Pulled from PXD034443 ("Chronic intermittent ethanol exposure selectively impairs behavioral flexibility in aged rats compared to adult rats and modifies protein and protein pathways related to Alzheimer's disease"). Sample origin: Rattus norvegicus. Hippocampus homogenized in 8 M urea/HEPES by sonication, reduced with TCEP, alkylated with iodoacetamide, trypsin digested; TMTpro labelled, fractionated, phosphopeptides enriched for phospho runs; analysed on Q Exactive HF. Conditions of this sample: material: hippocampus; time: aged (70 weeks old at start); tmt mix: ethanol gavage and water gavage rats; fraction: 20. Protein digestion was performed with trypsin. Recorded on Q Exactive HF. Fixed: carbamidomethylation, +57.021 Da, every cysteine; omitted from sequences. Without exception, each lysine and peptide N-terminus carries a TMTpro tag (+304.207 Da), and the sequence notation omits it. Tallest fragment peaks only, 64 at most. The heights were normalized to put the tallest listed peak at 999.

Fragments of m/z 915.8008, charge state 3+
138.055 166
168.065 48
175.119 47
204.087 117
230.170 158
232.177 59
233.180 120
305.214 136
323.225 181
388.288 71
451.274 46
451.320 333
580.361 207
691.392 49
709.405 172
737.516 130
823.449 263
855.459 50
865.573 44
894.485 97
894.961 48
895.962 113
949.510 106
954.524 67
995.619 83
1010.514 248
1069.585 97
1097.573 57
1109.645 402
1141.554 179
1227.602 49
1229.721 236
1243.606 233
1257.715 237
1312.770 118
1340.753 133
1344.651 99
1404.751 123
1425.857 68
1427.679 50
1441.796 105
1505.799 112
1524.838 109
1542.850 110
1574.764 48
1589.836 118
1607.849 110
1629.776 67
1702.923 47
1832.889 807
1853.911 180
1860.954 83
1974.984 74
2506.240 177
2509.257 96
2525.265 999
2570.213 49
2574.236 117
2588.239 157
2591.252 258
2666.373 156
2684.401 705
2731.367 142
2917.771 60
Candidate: KQEDFMTTM[Oxidation]DANEEK
Assignment confidence: moderate
Not ruled out: KQEDFM[Oxidation]TTMDANEEK (very low)
Too few site-determining ions to place the modification firmly.
Species: Rattus norvegicus
Fragment matches, taking the likeliest candidate:
138.055 166 n/a
168.065 48 n/a
175.119 47 n/a
204.087 117 n/a
230.170 158 n/a
232.177 59 n/a
233.180 120 n/a
305.214 136 intact tag
323.225 181 n/a
388.288 71 n/a
451.274 46 n/a
451.320 333 y(1)
580.361 207 y(2)
691.392 49 y(3)-H2O
709.405 172 y(3)
737.516 130 b(1)
823.449 263 y(4)
855.459 50 n/a
865.573 44 b(2)
894.485 97 y(5)
894.961 48 n/a
895.962 113 n/a
949.510 106 n/a
954.524 67 n/a
995.619 83 n/a
1010.514 248 n/a
1069.585 97 n/a
1097.573 57 n/a
1109.645 402 b(4)
1141.554 179 n/a
1227.602 49 n/a
1229.721 236 n/a
1243.606 233 n/a
1257.715 237 n/a
1312.770 118 n/a
1340.753 133 n/a
1344.651 99 n/a
1404.751 123 n/a
1425.857 68 n/a
1427.679 50 n/a
1441.796 105 n/a
1505.799 112 n/a
1524.838 109 n/a
1542.850 110 n/a
1574.764 48 n/a
1589.836 118 b(8)
1607.849 110 n/a
1629.776 67 n/a
1702.923 47 n/a
1832.889 807 n/a
1853.911 180 n/a
1860.954 83 n/a
1974.984 74 n/a
2506.240 177 n/a
2509.257 96 n/a
2525.265 999 n/a
2570.213 49 n/a
2574.236 117 n/a
2588.239 157 n/a
2591.252 258 n/a
2666.373 156 n/a
2684.401 705 n/a
2731.367 142 n/a
2917.771 60 n/a